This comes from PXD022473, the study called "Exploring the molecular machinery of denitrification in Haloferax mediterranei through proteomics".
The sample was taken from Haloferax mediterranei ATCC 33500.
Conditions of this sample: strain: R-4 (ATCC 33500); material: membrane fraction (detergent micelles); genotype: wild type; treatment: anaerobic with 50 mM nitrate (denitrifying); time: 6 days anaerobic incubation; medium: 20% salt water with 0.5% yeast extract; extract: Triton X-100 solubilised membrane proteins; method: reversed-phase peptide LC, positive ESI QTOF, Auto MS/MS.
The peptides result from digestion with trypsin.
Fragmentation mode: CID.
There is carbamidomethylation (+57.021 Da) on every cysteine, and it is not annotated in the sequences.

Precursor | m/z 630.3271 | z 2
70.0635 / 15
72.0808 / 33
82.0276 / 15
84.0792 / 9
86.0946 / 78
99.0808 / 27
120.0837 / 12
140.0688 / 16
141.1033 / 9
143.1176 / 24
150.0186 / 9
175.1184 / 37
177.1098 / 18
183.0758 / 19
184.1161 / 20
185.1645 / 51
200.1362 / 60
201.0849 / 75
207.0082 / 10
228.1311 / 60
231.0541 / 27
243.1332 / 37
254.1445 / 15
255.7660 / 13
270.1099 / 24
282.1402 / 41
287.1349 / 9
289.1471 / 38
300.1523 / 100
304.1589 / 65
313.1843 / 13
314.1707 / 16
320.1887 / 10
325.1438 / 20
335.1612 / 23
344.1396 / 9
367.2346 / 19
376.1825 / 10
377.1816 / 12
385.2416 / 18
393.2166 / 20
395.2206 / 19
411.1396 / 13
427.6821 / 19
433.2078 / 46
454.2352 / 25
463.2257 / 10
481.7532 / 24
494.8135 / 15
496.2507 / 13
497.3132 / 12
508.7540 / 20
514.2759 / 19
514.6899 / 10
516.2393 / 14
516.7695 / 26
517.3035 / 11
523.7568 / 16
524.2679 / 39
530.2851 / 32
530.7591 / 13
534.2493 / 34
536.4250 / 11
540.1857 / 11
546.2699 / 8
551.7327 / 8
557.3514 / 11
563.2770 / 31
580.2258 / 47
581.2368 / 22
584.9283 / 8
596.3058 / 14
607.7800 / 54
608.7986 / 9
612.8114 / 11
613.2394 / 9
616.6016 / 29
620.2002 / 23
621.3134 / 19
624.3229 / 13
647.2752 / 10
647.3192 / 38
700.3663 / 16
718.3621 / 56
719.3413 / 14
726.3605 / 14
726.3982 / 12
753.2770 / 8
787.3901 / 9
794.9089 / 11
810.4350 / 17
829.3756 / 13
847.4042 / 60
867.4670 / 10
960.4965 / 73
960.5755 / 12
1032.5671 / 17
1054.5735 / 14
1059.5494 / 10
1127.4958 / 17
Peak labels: 175.1184 is y1 | 304.1589 is y2 | 433.2078 is y3 | 534.2493 is y4 | 647.3192 is y5 | 718.3621 is y6 | 847.4042 is y7 | 960.4965 is y8 | 1059.5494 is y9 | 530.2851 is y9++ | 201.0849 is b2 | 300.1523 is b3 | 726.3982 is b7 | 287.1349 is y2-NH3 | 516.2393 is y4-H2O | 700.3663 is y6-H2O | 183.0758 is b2-H2O | 282.1402 is b3-H2O | 395.2206 is b4-H2O | 524.2679 is b5-H2O | 621.3134 is parent-H2O++ | 314.1707 is LEA internal | 72.0808 is immonium V | 86.0946 is immonium L/I
Proposed peptide: EAVLEALTEER - 99%
Modifications: none | Calculated mass: 1258.6405 Da | Backbone bonds with an ion: 9 of 10 | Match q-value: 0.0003 | Observed mass: 1258.640 Da